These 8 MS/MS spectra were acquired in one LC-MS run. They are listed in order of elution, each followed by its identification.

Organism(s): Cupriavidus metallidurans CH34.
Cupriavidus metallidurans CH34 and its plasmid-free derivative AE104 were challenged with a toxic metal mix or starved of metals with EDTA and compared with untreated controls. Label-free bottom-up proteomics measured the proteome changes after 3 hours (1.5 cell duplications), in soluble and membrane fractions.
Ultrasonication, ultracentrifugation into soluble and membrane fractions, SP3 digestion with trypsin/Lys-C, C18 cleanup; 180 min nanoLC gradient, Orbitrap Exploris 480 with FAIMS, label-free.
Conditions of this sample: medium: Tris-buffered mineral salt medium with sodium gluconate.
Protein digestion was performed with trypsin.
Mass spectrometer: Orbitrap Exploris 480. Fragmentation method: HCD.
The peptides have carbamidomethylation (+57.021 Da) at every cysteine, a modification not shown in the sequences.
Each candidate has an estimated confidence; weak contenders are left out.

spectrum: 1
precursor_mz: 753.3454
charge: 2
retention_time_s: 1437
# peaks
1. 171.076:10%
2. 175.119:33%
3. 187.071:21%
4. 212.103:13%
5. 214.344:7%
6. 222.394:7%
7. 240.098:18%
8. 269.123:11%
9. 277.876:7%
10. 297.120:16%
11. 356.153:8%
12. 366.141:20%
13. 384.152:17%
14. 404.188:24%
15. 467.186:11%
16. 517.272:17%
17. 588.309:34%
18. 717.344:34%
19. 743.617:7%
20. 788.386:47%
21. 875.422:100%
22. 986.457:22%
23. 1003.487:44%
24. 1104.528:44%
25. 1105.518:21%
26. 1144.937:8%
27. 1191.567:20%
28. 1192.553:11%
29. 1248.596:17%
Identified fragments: 175.119 -> y1 +R, 404.188 -> y3 +ND, 517.272 -> y4 +I, 588.309 -> y5 +A, 717.344 -> y6 +E, 788.386 -> y7 +A, 875.422 -> y8 +S, 1003.487 -> y9 +Q, 1104.528 -> y10 +T, 1191.567 -> y11 +S, 1248.596 -> y12 +G, 187.071 -> b2 +EG, 986.457 -> y9-NH3, 240.098 -> b3-H2O, 297.120 -> b4-H2O, 384.152 -> b5-H2O
Leading candidate: EGAGSTQSAEAINDR (confidence 99%)
Explained intensity: 78%
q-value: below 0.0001

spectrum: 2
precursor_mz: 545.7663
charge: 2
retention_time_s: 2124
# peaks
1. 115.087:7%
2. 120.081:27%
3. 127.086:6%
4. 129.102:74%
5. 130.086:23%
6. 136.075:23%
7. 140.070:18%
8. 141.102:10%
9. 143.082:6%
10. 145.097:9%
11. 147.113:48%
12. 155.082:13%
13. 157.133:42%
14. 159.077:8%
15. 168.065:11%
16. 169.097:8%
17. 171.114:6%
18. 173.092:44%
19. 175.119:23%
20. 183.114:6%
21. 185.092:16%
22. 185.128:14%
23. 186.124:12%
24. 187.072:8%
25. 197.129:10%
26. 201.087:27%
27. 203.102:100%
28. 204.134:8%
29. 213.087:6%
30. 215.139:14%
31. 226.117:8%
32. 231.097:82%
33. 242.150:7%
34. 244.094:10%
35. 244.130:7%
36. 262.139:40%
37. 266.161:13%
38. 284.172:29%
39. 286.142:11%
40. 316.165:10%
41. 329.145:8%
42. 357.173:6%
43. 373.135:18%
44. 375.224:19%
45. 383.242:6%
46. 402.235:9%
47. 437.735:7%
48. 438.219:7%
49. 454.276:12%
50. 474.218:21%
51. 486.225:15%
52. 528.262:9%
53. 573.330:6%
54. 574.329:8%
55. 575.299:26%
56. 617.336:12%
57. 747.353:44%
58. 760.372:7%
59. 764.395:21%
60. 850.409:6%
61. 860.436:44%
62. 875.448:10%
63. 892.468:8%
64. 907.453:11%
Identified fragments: 147.113 -> y1 +K, 262.139 -> y2 +D, 375.224 -> y3 +I, 575.299 -> y5 +AE, 747.353 -> y7 +GD, 860.436 -> y8 +I, 231.097 -> b2 +TE, 129.102 -> y1-H2O, 130.086 -> y1-NH3, 244.130 -> y2-H2O, 213.087 -> b2-H2O, 203.102 -> a2, 244.094 -> int(GDA), 286.142 -> int(IGD), 373.135 -> int(GDAE)
Leading candidate: TEIGDAEIDK (confidence 99%)
Explained intensity: 47%
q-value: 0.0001

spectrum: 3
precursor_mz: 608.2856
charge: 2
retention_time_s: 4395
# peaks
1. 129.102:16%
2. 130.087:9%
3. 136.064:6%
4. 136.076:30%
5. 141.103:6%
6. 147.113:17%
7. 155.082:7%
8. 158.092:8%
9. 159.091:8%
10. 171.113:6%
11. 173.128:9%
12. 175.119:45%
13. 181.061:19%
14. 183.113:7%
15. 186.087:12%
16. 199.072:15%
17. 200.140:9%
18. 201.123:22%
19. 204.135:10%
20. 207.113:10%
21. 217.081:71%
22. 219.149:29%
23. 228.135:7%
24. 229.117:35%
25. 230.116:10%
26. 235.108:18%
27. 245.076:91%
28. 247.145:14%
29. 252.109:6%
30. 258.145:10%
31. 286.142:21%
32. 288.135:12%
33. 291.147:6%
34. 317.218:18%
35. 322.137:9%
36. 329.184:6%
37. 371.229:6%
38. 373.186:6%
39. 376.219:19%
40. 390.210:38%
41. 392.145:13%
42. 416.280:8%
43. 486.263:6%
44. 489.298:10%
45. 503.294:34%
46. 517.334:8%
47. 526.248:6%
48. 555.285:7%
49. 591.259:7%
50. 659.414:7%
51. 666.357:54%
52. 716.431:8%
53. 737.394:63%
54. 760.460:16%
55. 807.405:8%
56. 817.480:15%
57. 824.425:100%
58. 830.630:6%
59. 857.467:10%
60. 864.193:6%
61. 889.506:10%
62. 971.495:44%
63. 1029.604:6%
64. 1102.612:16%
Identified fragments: 175.119 -> y1 +R, 390.210 -> y3 +SQ, 503.294 -> y4 +L, 666.357 -> y5 +Y, 737.394 -> y6 +A, 824.425 -> y7 +S, 971.495 -> y8 +F, 245.076 -> b2 +DE, 392.145 -> b3 +F, 158.092 -> y1-NH3, 373.186 -> y3-NH3, 486.263 -> y4-NH3, 807.405 -> y7-NH3, 217.081 -> a2, 173.128 -> int(LS-CO), 183.113 -> int(LS-H2O), 201.123 -> int(LS), 207.113 -> int(FS-CO), 235.108 -> int(FS), 322.137 -> int(SAY), 329.184 -> int(LSQ), 136.076 -> imm. Y
Leading candidate: DEFSAYLSQR (confidence 99%)
Explained intensity: 59%
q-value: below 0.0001

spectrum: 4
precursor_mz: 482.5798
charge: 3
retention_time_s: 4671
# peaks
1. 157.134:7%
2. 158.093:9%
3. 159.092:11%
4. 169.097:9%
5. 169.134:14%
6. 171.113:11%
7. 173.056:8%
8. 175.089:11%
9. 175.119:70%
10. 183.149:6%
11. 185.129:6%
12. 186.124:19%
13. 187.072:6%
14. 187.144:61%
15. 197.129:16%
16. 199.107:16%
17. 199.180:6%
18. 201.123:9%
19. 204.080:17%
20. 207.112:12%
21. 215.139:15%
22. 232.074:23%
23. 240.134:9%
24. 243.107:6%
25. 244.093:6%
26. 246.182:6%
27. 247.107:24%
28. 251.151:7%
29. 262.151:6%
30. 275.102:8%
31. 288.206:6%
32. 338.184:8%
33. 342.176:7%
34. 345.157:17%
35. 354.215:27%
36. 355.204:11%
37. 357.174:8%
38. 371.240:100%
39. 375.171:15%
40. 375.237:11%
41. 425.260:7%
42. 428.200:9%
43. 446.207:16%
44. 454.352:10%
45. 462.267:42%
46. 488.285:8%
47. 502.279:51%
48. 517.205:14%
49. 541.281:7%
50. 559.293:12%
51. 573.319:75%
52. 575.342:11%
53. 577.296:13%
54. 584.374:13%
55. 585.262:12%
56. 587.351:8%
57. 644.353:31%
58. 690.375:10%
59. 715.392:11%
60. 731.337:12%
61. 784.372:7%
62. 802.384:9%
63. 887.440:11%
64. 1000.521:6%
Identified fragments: 175.119 -> y1 +R, 371.240 -> y3 +PV, 186.124 -> y3^2+, 502.279 -> y4 +M, 573.319 -> y5 +A, 644.353 -> y6 +A, 715.392 -> y7 +A, 887.440 -> y9 +GD, 1000.521 -> y10 +L, 215.139 -> b2 +TI, 375.171 -> b3 +C, 446.207 -> b4 +A, 559.293 -> b5 +L, 731.337 -> b7 +GD, 802.384 -> b8 +A, 158.093 -> y1-NH3, 354.215 -> y3-NH3, 197.129 -> b2-H2O, 428.200 -> b4-H2O, 541.281 -> b5-H2O, 784.372 -> b8-H2O, 187.144 -> a2, 157.134 -> int(AL-CO), 171.113 -> int(LG), 173.056 -> int(GD), 185.129 -> int(AL), 187.072 -> int(DA), 204.080 -> int(CA-CO), 232.074 -> int(CA), 244.093 -> int(GDA), 345.157 -> int(ICA), 357.174 -> int(ALGD)
Leading candidate: TICALGDAAAMPVR (confidence 99%)
Explained intensity: 67%
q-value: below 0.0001

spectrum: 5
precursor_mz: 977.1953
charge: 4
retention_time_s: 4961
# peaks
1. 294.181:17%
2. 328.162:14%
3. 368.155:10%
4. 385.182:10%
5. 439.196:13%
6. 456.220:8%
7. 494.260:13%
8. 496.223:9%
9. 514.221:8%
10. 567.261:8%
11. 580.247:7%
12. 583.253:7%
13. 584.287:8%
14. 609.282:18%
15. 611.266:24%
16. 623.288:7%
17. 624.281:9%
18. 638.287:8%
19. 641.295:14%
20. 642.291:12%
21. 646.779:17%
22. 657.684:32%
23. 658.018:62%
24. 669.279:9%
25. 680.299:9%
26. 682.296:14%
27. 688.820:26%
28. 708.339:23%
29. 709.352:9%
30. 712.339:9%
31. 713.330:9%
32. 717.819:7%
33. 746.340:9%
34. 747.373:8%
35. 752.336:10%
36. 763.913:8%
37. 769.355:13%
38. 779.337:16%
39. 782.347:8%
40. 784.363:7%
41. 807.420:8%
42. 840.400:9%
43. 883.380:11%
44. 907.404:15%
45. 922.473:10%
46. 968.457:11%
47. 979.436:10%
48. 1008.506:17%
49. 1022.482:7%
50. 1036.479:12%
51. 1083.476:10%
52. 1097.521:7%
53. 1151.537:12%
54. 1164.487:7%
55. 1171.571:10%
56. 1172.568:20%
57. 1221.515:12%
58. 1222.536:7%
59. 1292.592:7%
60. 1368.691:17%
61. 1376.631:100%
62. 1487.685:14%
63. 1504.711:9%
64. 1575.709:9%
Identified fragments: 294.181 -> y2 +FK, 494.260 -> y4 +AE, 609.282 -> y5 +D, 807.420 -> y7 +VV, 1036.479 -> y9 +DN, 1151.537 -> y10 +D, 1376.631 -> y12 +PQ, 688.820 -> y12^2+, 1504.711 -> y13 +Q, 1575.709 -> y14 +A, 580.247 -> b5, 779.337 -> b7 +QA, 907.404 -> b8 +Q, 1164.487 -> b11 +AGE, 1221.515 -> b12 +G, 567.261 -> y10-H2O^2+, 680.299 -> y12-NH3^2+, 1487.685 -> y13-NH3, 328.162 -> int(QAQ), 385.182 -> int(QQQ), 456.220 -> int(AQQQ), 669.279 -> int(PQDDNV)
Leading candidate: VYADMQAQAGEGAAAGAGAAGGAQQQAQPQDDNVVDAEFK (confidence 90%)
Explained intensity: 40%
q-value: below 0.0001

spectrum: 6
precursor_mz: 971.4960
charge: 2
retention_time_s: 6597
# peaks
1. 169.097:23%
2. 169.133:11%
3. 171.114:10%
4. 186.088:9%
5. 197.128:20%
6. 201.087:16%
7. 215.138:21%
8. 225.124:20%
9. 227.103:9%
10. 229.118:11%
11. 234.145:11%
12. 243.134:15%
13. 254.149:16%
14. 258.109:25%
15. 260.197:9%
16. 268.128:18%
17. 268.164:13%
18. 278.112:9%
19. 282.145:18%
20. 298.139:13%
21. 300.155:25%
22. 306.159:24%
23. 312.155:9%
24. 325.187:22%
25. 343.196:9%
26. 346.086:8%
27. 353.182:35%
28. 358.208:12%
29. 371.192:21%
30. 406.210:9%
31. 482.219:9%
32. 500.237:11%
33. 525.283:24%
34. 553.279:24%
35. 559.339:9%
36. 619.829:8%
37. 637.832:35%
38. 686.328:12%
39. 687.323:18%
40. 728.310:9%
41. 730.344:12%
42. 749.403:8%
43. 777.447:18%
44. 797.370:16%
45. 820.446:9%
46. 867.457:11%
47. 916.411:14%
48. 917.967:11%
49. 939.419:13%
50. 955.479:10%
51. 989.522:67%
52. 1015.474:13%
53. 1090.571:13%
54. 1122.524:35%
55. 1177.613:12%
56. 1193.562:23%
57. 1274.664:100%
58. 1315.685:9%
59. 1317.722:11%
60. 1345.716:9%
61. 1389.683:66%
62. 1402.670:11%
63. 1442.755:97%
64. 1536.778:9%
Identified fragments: 260.197 -> y2 +LK, 559.339 -> y5 +AEV, 777.447 -> y7 +AF, 989.522 -> y9 +PD, 1090.571 -> y10 +T, 1177.613 -> y11 +S, 1274.664 -> y12 +P, 637.832 -> y12^2+, 1345.716 -> y13 +A, 1442.755 -> y14 +P, 243.134 -> b2 +EL, 300.155 -> b3 +G, 371.192 -> b4 +A, 500.237 -> b5 +E, 225.124 -> b2-H2O, 282.145 -> b3-H2O, 353.182 -> b4-H2O, 482.219 -> b5-H2O, 215.138 -> a2, 343.196 -> a4, 169.097 -> int(PA), 171.114 -> int(LG), 201.087 -> int(AE), 227.103 -> int(EP), 229.118 -> int(EV), 258.109 -> int(GAE), 298.139 -> int(AEP)
Leading candidate: ELGAEPAPSTPDAFAEVLK (confidence 99%)
Explained intensity: 54%
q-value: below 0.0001

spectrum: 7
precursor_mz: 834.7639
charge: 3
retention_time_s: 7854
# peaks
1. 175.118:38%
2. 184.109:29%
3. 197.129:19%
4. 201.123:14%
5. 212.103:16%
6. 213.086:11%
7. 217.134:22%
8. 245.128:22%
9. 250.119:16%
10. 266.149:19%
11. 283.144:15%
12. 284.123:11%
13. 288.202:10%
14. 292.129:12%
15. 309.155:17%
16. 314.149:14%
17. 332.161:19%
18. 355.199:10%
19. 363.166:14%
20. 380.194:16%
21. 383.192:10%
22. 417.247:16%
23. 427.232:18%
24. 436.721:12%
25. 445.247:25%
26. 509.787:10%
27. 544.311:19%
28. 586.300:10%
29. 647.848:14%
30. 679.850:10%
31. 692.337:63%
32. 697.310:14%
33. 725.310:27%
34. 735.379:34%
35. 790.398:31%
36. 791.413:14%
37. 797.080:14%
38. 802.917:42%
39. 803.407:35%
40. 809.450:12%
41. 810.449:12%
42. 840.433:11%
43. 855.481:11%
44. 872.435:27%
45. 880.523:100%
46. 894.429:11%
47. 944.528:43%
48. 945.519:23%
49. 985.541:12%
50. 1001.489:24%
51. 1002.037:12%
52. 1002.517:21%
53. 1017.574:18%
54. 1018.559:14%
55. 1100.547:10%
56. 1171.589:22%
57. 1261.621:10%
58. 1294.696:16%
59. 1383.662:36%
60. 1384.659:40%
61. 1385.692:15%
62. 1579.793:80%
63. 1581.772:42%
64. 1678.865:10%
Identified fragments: 175.118 -> y1 +R, 735.379 -> y7, 872.435 -> y8 +H, 436.721 -> y8^2+, 1001.489 -> y9 +E, 1100.547 -> y10 +V, 1171.589 -> y11 +A, 586.300 -> y11^2+, 1383.662 -> y13 +PD, 692.337 -> y13^2+, 1579.793 -> y15 +PV, 790.398 -> y15^2+, 1678.865 -> y16 +V, 212.103 -> b2 +NP, 309.155 -> b3 +P, 380.194 -> b4 +A, 292.129 -> b3-NH3, 363.166 -> b4-NH3, 1385.692 -> b14-NH3, 184.109 -> a2, 266.149 -> int(PPA), 284.123 -> int(PDA), 314.149 -> int(PFS-H2O), 332.161 -> int(PFS), 383.192 -> int(VPDA), 445.247 -> int(PFSL), 544.311 -> int(PFSLV), 1384.659 -> y13 iso1
Leading candidate: NPPAPFSLVPVPDAVEHGGEVAFR (confidence 99%)
Explained intensity: 48%
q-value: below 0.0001

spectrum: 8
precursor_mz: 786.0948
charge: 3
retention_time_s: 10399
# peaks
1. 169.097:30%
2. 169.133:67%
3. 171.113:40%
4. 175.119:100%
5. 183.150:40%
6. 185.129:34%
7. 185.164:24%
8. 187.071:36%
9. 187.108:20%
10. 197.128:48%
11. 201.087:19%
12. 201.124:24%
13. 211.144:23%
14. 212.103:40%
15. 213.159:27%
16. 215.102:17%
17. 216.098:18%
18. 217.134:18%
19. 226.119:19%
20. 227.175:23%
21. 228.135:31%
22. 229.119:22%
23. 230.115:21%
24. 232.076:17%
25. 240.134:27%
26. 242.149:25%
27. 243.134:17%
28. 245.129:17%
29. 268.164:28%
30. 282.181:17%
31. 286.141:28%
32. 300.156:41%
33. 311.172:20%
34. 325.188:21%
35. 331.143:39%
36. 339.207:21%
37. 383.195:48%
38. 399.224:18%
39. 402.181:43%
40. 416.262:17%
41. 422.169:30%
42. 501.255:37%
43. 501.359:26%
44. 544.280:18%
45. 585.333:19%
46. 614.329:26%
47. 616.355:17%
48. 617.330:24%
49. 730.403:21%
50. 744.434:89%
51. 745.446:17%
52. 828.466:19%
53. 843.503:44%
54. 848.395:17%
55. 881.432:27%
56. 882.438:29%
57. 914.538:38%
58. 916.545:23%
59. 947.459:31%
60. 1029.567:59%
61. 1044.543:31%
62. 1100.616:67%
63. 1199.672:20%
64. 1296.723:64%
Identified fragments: 175.119 -> y1 +R, 416.262 -> y3 +LQ, 744.434 -> y6 +SQL, 843.503 -> y7 +V, 914.538 -> y8 +A, 1029.567 -> y9 +D, 1100.616 -> y10 +A, 1199.672 -> y11 +V, 1296.723 -> y12 +P, 171.113 -> b2 +AV, 331.143 -> b3 +C, 402.181 -> b4 +A, 501.255 -> b5 +V, 614.329 -> b6 +L, 947.459 -> b9 +FEG, 268.164 -> int(GLP), 286.141 -> int(VAD), 300.156 -> int(EGL), 383.195 -> int(PVAD)
Leading candidate: AVCAVLFEGLPVADAVSQLLQR (confidence 99%)
Explained intensity: 44%
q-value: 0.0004